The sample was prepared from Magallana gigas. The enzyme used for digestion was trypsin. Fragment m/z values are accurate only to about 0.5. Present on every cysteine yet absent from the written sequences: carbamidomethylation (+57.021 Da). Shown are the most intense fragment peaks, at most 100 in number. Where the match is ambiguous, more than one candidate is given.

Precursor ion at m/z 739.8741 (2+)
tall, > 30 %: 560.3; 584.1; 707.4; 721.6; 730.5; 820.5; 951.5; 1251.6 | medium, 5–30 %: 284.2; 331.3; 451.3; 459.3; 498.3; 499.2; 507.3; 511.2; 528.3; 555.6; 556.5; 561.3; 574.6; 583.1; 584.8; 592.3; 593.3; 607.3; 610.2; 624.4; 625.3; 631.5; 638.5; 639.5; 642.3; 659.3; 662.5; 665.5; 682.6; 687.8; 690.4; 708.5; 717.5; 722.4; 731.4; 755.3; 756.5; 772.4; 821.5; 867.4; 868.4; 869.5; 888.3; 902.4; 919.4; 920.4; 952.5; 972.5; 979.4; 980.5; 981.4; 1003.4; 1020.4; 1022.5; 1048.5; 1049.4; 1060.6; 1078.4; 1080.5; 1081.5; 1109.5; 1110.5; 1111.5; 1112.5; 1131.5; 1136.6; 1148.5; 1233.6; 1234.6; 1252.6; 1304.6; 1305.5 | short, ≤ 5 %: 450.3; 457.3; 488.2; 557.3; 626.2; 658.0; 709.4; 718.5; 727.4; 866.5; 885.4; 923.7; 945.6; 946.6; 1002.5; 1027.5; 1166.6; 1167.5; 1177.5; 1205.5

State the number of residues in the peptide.
13 residues long.

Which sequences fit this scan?
* NIDNAMLFTQGVR | 99%

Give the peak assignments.
331.3 = y3, 459.3 = y4, 560.3 = y5, 707.4 = y6, 820.5 = y7, 951.5 = y8, 1022.5 = y9, 1136.6 = y10, 1251.6 = y11, 457.3 = b4, 528.3 = b5, 659.3 = b6, 772.4 = b7, 919.4 = b8, 1020.4 = b9, 1148.5 = b10, 1205.5 = b11, 1304.6 = b12, 690.4 = y6-17, 1233.6 = y11-18, 1234.6 = y11-17, 511.2 = b5-17, 642.3 = b6-17, 755.3 = b7-17, 902.4 = b8-17, 1002.5 = b9-18, 1003.4 = b9-17, 1131.5 = b10-17, 1177.5 = a11, 730.5 = precursor-18(2+), 561.3 = y5 M+1, 708.5 = y6 M+1, 756.5 = b7-17 M+1, 821.5 = y7 M+1, 920.4 = b8 M+1, 952.5 = y8 M+1, 1252.6 = y11 M+1, 1305.5 = b12 M+1

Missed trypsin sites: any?
Count: 0.

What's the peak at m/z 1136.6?
The peak at m/z 1136.6 belongs to y10, i.e. the last 10 residues (NAMLFTQGVR), charge 1+.

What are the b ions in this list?
b4, b5, b6, b7, b8, b9, b10, b11 and b12.

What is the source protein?
Omega-crystallin (CGI_10026868, K1R266), residues 430 to 442.